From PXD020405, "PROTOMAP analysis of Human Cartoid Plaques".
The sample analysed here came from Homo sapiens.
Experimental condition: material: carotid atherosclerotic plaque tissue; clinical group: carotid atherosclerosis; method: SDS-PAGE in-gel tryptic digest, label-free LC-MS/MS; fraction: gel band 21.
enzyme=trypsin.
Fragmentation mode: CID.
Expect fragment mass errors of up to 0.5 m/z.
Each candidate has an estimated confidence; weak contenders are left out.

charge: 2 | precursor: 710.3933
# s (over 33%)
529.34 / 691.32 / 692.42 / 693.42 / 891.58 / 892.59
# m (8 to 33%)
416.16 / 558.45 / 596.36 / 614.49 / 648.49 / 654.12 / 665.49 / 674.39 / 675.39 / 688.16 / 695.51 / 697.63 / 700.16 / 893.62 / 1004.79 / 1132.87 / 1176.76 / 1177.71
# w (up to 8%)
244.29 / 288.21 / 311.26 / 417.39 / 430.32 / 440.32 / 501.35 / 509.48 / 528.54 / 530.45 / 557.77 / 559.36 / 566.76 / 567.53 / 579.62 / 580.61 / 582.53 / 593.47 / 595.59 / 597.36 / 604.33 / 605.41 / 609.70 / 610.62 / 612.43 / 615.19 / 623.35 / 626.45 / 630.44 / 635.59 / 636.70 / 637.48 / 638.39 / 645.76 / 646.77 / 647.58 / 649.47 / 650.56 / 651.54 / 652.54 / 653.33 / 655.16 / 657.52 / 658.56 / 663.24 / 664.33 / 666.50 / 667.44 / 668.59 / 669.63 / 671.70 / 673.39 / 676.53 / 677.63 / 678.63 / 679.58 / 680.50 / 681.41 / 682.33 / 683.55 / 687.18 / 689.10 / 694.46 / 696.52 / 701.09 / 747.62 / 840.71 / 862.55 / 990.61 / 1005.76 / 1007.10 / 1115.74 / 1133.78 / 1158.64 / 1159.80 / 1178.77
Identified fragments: 244.29 y2; 288.21 b2; 416.16 b3; 430.32 y4; 529.34 b4; 530.45 b4 isotope; 558.45 y6; 559.36 y6 isotope; 626.45 b5; 654.12 y12(2+); 695.51 y7; 696.52 y7 isotope; 862.55 b7; 891.58 y9; 892.59 y9 isotope; 990.61 b9; 1004.79 y10; 1005.76 y10 isotope; 1115.74 y11-17; 1132.87 y11; 1133.78 y11 isotope; 1158.64 b11-18; 1176.76 b11; 1177.71 b11 isotope
Leading candidate: LC(+71.04)QIPVHGASVPK
Certainty: high
Modifications: propionamide on C2; Formula: C63H106N18O17S; Share of listed intensity explained: 40%; Bond coverage: 9 of 12; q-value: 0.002; Organism: Homo sapiens; Order taken from the database: G8-A9, S10-V11, P12-K13